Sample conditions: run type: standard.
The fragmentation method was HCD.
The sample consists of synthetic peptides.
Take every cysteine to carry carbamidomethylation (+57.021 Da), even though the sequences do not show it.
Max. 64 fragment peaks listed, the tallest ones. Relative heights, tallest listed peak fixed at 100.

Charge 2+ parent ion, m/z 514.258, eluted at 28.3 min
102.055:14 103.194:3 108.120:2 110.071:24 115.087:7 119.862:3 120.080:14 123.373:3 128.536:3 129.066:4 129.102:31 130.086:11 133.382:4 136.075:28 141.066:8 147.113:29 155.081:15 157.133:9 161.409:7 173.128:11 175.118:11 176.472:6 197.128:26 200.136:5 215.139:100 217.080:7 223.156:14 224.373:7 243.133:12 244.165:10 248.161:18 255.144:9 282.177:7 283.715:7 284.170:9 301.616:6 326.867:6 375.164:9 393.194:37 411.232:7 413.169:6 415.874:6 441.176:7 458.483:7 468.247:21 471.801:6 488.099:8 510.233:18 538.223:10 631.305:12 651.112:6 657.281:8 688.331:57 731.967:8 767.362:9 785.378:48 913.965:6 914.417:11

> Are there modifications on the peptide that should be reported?
No.

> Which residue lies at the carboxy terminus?
Lysine, written K.

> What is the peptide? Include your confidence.
ELPGYGYTK, probability 99%

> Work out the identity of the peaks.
{"102.06": "a1", "129.10": "y1-H2O", "130.09": "y1-NH3", "136.08": "imm Y", "147.11": "y1", "155.08": "int. PG", "215.14": "a2", "243.13": "b2", "248.16": "y2", "375.16": "int. PGYG", "393.19": "y7++", "441.18": "int. GYGY", "468.25": "y4", "631.31": "y5", "688.33": "y6", "767.36": "y7-H2O", "785.38": "y7"}

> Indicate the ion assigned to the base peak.
m/z 215.139 is identified as a2, representing the first 2 residues (EL), charge 1+, minus CO.